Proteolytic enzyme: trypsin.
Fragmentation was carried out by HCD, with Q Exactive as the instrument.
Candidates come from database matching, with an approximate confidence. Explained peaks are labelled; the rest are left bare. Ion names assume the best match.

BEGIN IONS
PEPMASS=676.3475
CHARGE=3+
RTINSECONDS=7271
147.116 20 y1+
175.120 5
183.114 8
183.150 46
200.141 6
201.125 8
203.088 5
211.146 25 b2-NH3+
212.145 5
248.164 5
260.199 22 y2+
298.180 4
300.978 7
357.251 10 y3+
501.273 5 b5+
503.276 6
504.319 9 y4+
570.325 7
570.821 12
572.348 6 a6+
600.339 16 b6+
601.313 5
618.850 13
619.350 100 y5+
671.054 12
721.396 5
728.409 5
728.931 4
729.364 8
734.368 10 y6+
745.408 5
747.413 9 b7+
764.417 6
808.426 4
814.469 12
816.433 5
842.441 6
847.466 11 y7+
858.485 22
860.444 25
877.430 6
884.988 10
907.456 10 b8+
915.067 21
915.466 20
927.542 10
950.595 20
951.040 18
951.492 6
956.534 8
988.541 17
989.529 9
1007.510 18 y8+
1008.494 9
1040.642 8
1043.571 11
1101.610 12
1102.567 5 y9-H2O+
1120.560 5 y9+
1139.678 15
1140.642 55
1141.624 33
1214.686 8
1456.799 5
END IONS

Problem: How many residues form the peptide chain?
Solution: 17 residues in total.

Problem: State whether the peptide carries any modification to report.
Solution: Yes, it has carbamidomethylation on C8 and carbamidomethylation on C10.

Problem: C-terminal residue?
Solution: K (lysine).

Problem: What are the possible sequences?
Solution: {"KVDSAVFC[Carbamidomethyl]LC[Carbamidomethyl]LDDFPIK": "99%"}

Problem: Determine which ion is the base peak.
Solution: Peak m/z 619.350 -> y5+: the last 5 residues (DFPIK), charge 1+.